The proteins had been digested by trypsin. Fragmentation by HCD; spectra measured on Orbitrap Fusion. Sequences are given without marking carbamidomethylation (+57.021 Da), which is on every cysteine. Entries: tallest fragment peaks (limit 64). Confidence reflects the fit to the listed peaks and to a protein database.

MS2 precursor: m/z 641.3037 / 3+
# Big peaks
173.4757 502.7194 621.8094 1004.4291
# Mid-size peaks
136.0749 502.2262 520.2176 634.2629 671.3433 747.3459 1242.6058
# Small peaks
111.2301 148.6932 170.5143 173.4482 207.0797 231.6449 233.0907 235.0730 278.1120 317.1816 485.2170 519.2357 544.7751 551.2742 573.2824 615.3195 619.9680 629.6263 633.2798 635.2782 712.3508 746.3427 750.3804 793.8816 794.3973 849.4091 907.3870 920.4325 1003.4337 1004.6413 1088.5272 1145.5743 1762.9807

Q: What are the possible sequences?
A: M[+15.9949]STSSAVPGPAAHESFTTK
Match confidence: 0.99

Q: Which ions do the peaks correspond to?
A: 207.0797 [a2] | 235.0730 [b2] | 544.7751 [y10++] | 573.2824 [y11++] | 619.9680 [parent-CH4SO+++] | 621.8094 [y12++] | 671.3433 [y13++] | 712.3508 [y6] | 750.3804 [y15++] | 793.8816 [y16++] | 849.4091 [y7] | 920.4325 [y8] | 1088.5272 [y10] | 1145.5743 [y11] | 1242.6058 [y12]

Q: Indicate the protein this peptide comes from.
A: Ataxin-2 (ath1, B6K0C3), residues 344 to 362.

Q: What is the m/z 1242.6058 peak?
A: The peak at m/z 1242.6058 is the ion y12, which here means the last 12 residues (PGPAAHESFTTK), charge 1+.